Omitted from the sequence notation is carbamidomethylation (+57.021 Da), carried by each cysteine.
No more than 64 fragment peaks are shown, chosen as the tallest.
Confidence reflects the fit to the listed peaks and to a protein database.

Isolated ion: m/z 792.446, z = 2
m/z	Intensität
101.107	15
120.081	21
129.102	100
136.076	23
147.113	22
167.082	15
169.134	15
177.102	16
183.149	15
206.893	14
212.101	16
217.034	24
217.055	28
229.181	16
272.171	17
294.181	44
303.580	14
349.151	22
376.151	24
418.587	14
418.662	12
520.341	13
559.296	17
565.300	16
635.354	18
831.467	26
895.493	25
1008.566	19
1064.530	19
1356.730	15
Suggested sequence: KVYANLPYDIIFK (prob. 0.99)
PTMs: none; Molecular formula: C78H118N16O19; Calculated monoisotopic mass: 1582.8759 Da; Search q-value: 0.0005; Protein match: serine--tRNA ligase (H312_03435, A0A059EWD4)
Marked peaks: 147.113 = y1 +K | 294.181 = y2 +F | 520.341 = y4 +II | 895.493 = y7 +PYD | 1008.566 = y8 +L | 1356.730 = y11 +YAN | 1064.530 = b9 | 129.102 = y1-18 | 559.296 = b5-17 | 101.107 = a1 | 349.151 = internal YAN | 376.151 = internal PYD | 120.081 = immonium F | 136.076 = immonium Y

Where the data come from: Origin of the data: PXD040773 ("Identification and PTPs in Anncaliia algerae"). The sample was sourced from Anncaliia algerae. Digested with trypsin. Acquisition details: instrument Q Exactive HF, fragmentation HCD.